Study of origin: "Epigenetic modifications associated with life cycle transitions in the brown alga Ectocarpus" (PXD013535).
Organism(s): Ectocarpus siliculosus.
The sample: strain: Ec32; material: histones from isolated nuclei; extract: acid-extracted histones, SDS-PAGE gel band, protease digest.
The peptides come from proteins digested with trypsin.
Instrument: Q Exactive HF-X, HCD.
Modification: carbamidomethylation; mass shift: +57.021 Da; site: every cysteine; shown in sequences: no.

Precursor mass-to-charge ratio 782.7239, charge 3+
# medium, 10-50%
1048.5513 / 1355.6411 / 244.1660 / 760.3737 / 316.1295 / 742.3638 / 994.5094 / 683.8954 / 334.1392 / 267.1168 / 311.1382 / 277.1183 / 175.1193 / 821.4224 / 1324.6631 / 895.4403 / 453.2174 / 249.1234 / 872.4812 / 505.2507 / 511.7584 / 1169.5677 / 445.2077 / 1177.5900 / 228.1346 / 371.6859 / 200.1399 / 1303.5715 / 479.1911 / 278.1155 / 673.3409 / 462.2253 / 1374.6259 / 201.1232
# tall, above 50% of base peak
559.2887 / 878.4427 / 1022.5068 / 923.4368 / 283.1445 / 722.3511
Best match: RYNAPASYVFEGIGVYPW(diox)PK
Confidence in the match: 90%
Other possibilities: nothing close
Formula: C112H156N26O30 | Precursor mass error: +0.8 ppm | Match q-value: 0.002 | Source protein: Uncharacterized protein (Esi_0103_0021, D8LCE7) | Location: 62-81 | Taxon: Ectocarpus siliculosus | Measured neutral mass: 2345.150 Da
Ion assignments:
- int(GIG), 228.1346
- y2, 244.1660
- int(FE-CO), 249.1234
- int(FE), 277.1183
- int(YN), 278.1155
- int(PW(diox)), 316.1295
- int(FEG), 334.1392
- b7-H2O(2+), 371.6859
- y3-NH3, 445.2077
- b8-H2O(2+), 453.2174
- b8(2+), 462.2253
- int(YPW(diox)), 479.1911
- b4, 505.2507
- b9(2+), 511.7584
- y4, 559.2887
- b6, 673.3409
- y5, 722.3511
- b7-H2O, 742.3638
- b7, 760.3737
- y6, 821.4224
- y7, 878.4427
- a8, 895.4403
- b8, 923.4368
- a9, 994.5094
- b9, 1022.5068
- y9, 1048.5513
- b10, 1169.5677
- y10, 1177.5900
- y11, 1324.6631
- b12, 1355.6411